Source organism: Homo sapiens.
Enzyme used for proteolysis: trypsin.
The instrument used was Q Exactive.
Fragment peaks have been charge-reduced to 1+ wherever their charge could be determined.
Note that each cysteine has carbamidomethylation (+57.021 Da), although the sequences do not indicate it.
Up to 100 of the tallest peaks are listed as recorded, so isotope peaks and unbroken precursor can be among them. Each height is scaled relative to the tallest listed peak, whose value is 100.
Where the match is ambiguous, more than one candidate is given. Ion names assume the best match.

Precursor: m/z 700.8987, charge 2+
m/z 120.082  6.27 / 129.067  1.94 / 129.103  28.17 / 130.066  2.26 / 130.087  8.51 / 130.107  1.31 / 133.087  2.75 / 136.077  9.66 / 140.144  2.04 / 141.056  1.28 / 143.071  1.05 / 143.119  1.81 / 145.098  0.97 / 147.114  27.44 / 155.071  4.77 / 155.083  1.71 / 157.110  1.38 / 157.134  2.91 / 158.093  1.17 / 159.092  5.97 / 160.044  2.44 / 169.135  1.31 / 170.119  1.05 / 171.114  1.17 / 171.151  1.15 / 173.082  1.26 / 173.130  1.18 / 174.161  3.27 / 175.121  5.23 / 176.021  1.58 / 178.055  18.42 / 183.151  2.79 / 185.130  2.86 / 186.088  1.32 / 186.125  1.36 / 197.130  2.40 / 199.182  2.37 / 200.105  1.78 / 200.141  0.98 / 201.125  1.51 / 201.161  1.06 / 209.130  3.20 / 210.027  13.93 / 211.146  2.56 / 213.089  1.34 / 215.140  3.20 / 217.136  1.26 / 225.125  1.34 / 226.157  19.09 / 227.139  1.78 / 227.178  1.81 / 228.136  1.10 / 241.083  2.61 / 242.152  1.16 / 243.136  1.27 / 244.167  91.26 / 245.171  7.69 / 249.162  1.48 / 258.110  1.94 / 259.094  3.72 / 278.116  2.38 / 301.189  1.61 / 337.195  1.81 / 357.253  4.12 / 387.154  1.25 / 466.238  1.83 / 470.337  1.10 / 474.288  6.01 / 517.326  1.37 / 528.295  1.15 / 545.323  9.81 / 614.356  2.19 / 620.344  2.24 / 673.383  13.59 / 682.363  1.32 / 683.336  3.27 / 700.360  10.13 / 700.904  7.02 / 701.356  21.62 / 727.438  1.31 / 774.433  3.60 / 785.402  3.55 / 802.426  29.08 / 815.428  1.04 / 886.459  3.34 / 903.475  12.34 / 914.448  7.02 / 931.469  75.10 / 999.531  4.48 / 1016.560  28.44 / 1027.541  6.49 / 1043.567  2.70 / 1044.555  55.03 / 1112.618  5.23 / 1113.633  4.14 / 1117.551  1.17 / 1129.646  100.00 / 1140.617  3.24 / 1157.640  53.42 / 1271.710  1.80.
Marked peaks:
y1 +K: 147.114
y2 +P: 244.167
y3 +L: 357.253
y4 +L: 470.337
b4: 474.288
b5 +A: 545.323
b6 +Q: 673.383
b6++: 337.195
b7 +E: 802.426
b8 +E: 931.469
b8++: 466.238
b9 +L: 1044.555
b10 +L: 1157.640
y1-H2O: 129.103
y1-NH3: 130.087
y2-H2O: 226.157
y2-NH3: 227.139
b5-NH3: 528.295
b7-NH3: 785.402
b8-NH3: 914.448
b10-NH3: 1140.617
a5: 517.326
a7: 774.433
a8: 903.475
a9: 1016.560
a10: 1129.646
p++: 700.904
int LA-CO: 157.134
int LP-CO: 183.151
int LA: 185.130
int LL-CO: 199.182
int AQ: 200.105
int LP: 211.146
int EL-CO: 215.140
int EL-H2O: 225.125
int LL: 227.178
int EE-H2O: 241.083
int EL: 243.136
int QE: 258.110
int EE: 259.094
int QEE: 387.154
Imm-F: 120.082
y1-H2O isotope: 130.107
y2 isotope: 245.171
Peptide: RGFLAQEELLPK (almost certain)
Error: +0.4 ppm | Cleavages seen: 8 of 11 | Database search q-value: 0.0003 | Protein match: Merlin (NF2, P35240) | Location: 160-171 | Observed mass: 1399.783 Da | Residues the ladder does not order: R1-L4